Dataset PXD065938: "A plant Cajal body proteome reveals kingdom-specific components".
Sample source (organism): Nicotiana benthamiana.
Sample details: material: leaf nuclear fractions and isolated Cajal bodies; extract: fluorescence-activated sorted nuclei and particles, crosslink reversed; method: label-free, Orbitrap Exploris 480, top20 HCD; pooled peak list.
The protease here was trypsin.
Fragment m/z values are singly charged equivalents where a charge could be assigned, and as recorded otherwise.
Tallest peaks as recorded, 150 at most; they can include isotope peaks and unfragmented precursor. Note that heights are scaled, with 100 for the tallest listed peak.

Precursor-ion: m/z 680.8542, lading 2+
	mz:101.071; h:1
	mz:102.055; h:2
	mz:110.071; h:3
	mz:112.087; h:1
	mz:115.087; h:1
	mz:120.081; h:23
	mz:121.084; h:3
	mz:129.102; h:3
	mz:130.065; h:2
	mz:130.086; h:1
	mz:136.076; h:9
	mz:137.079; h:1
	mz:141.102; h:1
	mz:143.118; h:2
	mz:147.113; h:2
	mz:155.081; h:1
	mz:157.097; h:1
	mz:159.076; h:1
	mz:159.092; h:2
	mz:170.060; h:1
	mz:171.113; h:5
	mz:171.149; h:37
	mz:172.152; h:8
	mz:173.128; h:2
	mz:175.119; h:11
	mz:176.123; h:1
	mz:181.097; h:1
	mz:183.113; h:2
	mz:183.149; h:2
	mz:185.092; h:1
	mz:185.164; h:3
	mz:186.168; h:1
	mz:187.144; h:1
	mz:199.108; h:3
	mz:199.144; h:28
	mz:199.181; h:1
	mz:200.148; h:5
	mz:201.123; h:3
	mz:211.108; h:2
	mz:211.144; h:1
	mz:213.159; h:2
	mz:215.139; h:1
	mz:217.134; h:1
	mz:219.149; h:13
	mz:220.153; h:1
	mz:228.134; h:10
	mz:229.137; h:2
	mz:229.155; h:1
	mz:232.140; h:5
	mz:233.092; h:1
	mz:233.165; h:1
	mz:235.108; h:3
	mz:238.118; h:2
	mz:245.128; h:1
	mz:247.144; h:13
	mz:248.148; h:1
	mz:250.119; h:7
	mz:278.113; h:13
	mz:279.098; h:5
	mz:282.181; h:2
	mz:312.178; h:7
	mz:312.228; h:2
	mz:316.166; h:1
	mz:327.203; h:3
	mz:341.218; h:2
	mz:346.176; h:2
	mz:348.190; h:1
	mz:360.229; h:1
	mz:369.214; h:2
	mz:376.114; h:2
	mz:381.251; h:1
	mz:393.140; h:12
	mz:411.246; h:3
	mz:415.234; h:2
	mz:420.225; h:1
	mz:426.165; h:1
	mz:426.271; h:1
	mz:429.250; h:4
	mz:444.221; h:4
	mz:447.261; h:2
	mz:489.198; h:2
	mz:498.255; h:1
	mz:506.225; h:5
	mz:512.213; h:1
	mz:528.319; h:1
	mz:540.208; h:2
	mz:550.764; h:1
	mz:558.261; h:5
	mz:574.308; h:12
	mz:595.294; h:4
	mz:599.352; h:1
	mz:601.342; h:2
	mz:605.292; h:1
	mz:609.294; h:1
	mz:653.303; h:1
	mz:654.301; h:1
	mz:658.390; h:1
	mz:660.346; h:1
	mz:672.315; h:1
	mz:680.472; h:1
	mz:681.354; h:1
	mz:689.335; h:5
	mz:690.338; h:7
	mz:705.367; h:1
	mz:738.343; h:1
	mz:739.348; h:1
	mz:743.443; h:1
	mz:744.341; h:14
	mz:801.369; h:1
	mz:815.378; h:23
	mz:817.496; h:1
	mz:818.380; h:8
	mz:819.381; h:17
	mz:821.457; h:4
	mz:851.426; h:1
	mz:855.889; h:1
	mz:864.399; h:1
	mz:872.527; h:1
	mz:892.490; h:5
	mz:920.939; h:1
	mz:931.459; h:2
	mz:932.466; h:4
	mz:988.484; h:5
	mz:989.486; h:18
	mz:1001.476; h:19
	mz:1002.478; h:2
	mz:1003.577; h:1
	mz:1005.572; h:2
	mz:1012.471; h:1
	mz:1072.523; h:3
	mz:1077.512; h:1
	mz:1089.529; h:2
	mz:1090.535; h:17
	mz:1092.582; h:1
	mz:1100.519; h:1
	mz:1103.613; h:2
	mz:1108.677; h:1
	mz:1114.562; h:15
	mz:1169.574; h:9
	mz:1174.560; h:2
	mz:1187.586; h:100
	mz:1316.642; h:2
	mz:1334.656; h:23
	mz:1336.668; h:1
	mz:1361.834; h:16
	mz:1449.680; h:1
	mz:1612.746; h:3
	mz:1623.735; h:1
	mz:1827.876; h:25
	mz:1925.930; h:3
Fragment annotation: 120.081 -> F immonium; 815.378 -> y7; 1001.476 -> y9; 1114.562 -> y10; 744.341 -> y6; 219.149 -> a2; 247.144 -> b2; 175.119 -> y1; 232.140 -> y2; 558.261 -> y5; 444.221 -> y4; 429.250 -> b4-H2O; 121.084 -> F immonium isotope; 159.092 -> W immonium; 1002.478 -> y9 isotope; 447.261 -> b4; 360.229 -> b3; 248.148 -> b2 isotope; 528.319 -> b5-H2O; 112.087 -> R-NH3 immonium; 599.352 -> b6-H2O; 176.123 -> y1 isotope; 220.153 -> a2 isotope
Top candidate: FVLSVAWNPDGR
Posterior probability: 0.99
Mass error: +0.2 ppm; Explained intensity: 22%; Bonds covered: 9 of 11; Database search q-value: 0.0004